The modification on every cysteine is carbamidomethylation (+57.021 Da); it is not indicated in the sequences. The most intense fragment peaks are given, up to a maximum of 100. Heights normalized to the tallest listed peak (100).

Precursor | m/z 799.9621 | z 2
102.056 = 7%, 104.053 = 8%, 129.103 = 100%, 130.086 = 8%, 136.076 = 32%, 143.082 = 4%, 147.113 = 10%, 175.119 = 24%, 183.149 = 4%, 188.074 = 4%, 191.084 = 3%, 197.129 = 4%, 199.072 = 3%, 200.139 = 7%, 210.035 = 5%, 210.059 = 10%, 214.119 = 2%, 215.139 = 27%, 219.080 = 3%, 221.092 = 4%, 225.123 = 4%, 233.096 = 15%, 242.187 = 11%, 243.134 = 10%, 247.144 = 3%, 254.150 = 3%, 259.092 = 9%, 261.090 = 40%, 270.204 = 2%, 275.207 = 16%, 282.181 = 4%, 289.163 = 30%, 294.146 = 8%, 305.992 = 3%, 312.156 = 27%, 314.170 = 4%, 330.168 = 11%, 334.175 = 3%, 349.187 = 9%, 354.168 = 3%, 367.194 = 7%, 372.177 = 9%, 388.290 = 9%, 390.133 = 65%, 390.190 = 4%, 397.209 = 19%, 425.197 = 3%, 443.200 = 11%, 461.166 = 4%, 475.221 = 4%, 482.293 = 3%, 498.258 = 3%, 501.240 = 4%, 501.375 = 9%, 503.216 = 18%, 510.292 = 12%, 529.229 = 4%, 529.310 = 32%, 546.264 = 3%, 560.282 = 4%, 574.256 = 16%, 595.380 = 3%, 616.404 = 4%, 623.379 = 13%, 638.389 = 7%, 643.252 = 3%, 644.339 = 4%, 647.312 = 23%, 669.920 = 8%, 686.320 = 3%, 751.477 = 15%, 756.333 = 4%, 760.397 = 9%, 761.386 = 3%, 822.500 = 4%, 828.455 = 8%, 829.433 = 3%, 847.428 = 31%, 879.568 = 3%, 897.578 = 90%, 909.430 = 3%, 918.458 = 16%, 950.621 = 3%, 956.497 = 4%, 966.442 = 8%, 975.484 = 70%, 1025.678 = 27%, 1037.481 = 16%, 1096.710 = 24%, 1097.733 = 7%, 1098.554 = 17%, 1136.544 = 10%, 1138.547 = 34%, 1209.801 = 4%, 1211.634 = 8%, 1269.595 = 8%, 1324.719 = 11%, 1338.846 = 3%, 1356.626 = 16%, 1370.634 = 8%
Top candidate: MEELAKPAIDILKK, probability 99%
Molecular formula: C72H127N17O21S
Calculated mass: 1597.9113 Da
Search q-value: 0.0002
From protein: Valine--tRNA ligase (valS, Q180A1)
Protein positions: 367-380
Neutral mass: 1597.910 Da
Order not fixed by the main ion series: M1-E2, P7-I9
Labelled peaks:
ion	m/z
y1-18	129.103
y8	897.578
b3	390.133
b2	261.090
y9	1025.678
y10	1096.710
internal PAID	397.209
b4	503.216
b10	1098.554
b5	574.256
y2	275.207
a2	233.096
internal PAIDIL	623.379
internal PAIDI	510.292
b12	1324.719
y1	147.113
y3	388.290
internal EEL	372.177
y4	501.375
y12^2	669.920
b11	1211.634
M immonium	104.053
y1-17	130.086
E immonium	102.056
internal PAI	282.181
y5	616.404
a4	475.221
y11	1209.801
internal ELA	314.170
y8-18	879.568
a5	546.264
y12	1338.846
internal EEL-18	354.168

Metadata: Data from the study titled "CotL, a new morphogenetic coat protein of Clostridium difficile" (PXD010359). The biological source of the sample is Clostridioides difficile 630. Spore protein pellets in 8 M urea/100 mM NH4HCO3, sonicated, reduced (TCEP), alkylated (iodoacetamide), digested with Lys-C then trypsin, C18 desalted; nLC-1000 coupled to Q Exactive HF, DDA. The sample: strain: 630; material: spores; extract: total spore proteins, urea 8 M. The proteins underwent trypsin digestion. The measurements used Q Exactive HF as the mass spectrometer and HCD for fragmentation.